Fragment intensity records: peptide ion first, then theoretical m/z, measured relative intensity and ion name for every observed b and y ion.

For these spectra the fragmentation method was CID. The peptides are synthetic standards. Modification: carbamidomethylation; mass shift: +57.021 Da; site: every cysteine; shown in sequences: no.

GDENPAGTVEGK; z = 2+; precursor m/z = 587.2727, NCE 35
173.056	2	b2
204.134	7	y2
302.098	5	b3
331.179	1	y7 2+
333.177	11	y3
379.706	11	y8 2+
416.141	27	b4
432.245	16	y4
436.727	4	y9 2+
501.249	12	y10 2+
513.194	3	b5
533.293	7	y5
558.762	1	y11 2+
590.314	1	y6
641.253	3	b7
661.352	7	y7
742.300	6	b8
758.404	100	y8
841.369	4	b9
872.447	18	y9
970.411	8	b10
1001.490	2	y10
1027.433	1	b11

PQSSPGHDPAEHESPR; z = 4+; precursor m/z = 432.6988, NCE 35
136.589	1	y2 2+
175.119	3	y1
180.106	1	y3 2+
209.107	1	y5 3+
226.119	15	b2
252.121	1	y6 3+
272.172	4	y2
308.151	1	y8 3+
313.151	21	b3
313.156	21	y5 2+
346.162	18	b7 2+
346.493	18	y9 3+
359.204	22	y3
377.678	3	y6 2+
392.179	32	y10 3+
400.183	6	b4
403.675	81	b8 2+
411.187	4	y11 3+
413.196	10	y7 2+
414.183	26	b12 3+
443.537	32	y12 3+
452.201	3	b9 2+
457.197	15	b13 3+
461.723	100	y8 2+
486.208	6	b14 3+
487.720	2	b10 2+
488.246	31	y4
497.235	2	b5
501.559	34	y14 3+
518.559	4	b15 3+
519.236	37	y9 2+
544.245	9	y15 3+
552.241	18	b11 2+
554.257	6	b6
587.765	8	y10 2+
616.276	7	y11 2+
620.771	4	b12 2+
625.305	7	y5
664.803	12	y12 2+
685.292	1	b13 2+
691.316	2	b7
708.319	3	y13 2+
728.808	1	b14 2+
751.835	1	y14 2+
754.348	4	y6
777.334	1	b15 2+
806.343	1	b8
825.385	1	y7
903.396	1	b9
922.438	1	y8
974.433	1	b10
1037.465	1	y9
1103.475	1	b11

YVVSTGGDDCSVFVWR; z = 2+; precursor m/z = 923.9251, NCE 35
263.139	7	b2
361.198	45	y2
362.207	18	b3
449.239	8	b4
460.267	34	y3
534.750	4	y8 2+
550.287	6	b5
592.264	2	y9 2+
607.309	100	b6
607.335	100	y4
649.285	4	y11 2+
664.330	8	b7
699.809	10	y12 2+
706.404	11	y5
743.325	39	y13 2+
779.357	32	b8
792.859	90	y14 2+
793.436	47	y6
842.393	6	y15 2+
894.384	31	b9
953.466	19	y7
1054.415	9	b10
1068.493	34	y8
1141.447	8	b11
1183.520	25	y9
1240.515	69	b12
1240.542	69	y10
1297.563	97	y11
1387.583	20	b13
1398.611	26	y12
1485.643	65	y13
1486.652	50	b14
1584.711	12	y14
1672.731	13	b15
1683.780	2	y15

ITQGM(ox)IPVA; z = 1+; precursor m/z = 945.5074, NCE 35
286.176	2	y3
343.198	1	b3
399.260	3	y4
400.219	1	b4
546.296	1	y5
547.254	11	b5
603.317	2	y6
660.339	100	b6
731.376	8	y7
757.391	2	b7
832.423	1	y8
856.460	48	b8

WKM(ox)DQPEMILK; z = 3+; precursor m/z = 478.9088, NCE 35
147.113	9	y1
158.094	1	b2 2+
187.144	4	y3 2+
231.612	1	b3 2+
252.664	1	y4 2+
260.197	3	y2
289.126	12	b4 2+
315.182	2	b2
317.186	1	y5 2+
353.155	26	b5 2+
365.712	95	y6 2+
373.281	7	y3
401.681	4	b6 2+
429.741	6	y7 2+
462.217	8	b3
487.255	21	y8 2+
504.321	14	y4
531.723	2	b8 2+
577.244	16	b4
588.265	4	b9 2+
624.820	32	y10 2+
633.364	11	y5
644.807	8	b10 2+
705.302	15	b5
730.417	100	y6
802.355	24	b6
858.475	3	y7
1120.538	1	y9
1175.522	1	b9

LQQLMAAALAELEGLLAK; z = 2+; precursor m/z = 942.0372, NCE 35
331.234	22	y3
370.208	5	b3
444.318	26	y4
472.277	11	y9 2+
483.293	32	b4
501.340	80	y5
564.337	12	y11 2+
614.333	36	b5
630.382	38	y6
635.374	6	y13 2+
685.370	39	b6
743.466	100	y7
756.407	59	b7
757.437	48	y15 2+
821.466	14	y16 2+
827.444	96	b8
872.509	97	y8
885.495	42	y17 2+
1011.566	73	b10
1056.630	78	y10
1127.667	96	y11
1140.608	31	b11
1198.704	43	y12
1253.692	21	b12
1269.741	47	y13
1382.735	30	b13
1400.782	36	y14
1439.756	12	b14
1513.866	9	y15
1552.840	25	b15
1641.924	25	y16
1665.924	19	b16
1736.962	18	b17